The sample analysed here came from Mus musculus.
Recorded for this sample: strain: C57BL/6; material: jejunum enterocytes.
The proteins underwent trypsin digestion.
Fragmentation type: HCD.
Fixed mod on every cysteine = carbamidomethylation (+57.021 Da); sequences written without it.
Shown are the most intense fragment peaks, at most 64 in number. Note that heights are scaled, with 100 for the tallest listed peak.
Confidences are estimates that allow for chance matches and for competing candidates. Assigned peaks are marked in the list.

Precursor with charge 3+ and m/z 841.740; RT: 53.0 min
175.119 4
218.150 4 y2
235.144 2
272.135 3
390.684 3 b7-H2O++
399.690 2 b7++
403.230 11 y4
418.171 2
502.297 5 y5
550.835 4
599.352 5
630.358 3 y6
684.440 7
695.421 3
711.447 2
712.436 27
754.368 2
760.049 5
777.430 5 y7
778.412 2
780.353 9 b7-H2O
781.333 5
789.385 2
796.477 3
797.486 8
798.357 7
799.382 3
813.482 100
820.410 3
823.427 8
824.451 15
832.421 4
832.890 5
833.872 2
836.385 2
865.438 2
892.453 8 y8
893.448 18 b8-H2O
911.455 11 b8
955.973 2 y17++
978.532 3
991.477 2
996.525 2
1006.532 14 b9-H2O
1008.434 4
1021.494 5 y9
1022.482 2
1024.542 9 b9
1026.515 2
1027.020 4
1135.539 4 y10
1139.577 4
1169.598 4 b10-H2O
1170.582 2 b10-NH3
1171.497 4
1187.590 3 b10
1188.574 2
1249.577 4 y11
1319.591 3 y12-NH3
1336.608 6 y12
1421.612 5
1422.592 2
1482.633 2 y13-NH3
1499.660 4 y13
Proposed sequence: [Acetyl]-TSRPENAIIYSNNEDFQVGQAK
How sure: fair
Precursor neutral mass: 2522.198 Da